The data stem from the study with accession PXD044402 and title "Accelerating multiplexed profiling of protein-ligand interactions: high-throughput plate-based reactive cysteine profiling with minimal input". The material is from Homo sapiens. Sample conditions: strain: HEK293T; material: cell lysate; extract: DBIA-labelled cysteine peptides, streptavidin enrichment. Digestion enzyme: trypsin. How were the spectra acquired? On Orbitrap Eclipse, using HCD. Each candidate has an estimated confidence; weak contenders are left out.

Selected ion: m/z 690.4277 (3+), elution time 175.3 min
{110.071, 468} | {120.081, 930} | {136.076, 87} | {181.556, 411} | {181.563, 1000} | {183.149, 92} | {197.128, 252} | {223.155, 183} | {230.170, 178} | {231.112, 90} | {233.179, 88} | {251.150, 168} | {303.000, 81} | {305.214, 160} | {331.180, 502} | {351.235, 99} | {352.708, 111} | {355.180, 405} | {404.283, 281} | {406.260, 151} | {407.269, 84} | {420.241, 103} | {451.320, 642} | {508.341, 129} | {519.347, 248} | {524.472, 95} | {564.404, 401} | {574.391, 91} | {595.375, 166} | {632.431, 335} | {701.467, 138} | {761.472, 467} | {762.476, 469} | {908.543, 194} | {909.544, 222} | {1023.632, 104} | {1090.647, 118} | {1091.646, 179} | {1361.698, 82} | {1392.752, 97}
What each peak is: 451.320 -> y1, 564.404 -> y2, 701.467 -> y3, 351.235 -> y3^2+, 406.260 -> b1, 519.347 -> b2, 632.431 -> b3, 761.472 -> b4, 908.543 -> b5, 1090.647 -> b7-18, 223.155 -> int LH-28, 251.150 -> int LH, 110.071 -> Imm-H, 120.081 -> Imm-F, 305.214 -> intact tag, 909.544 -> b5 13C
Interpretation: [TMTpro]-TIIEFLSFLHLK[TMTpro] (confidence 99%)
Modified residues: a TMTpro tag on the N-terminus and a TMTpro tag on K12
Chemical formula: C88[13C]14H163N17[15N]4O23
Error: +1.5 ppm
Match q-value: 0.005
Protein's organism: Homo sapiens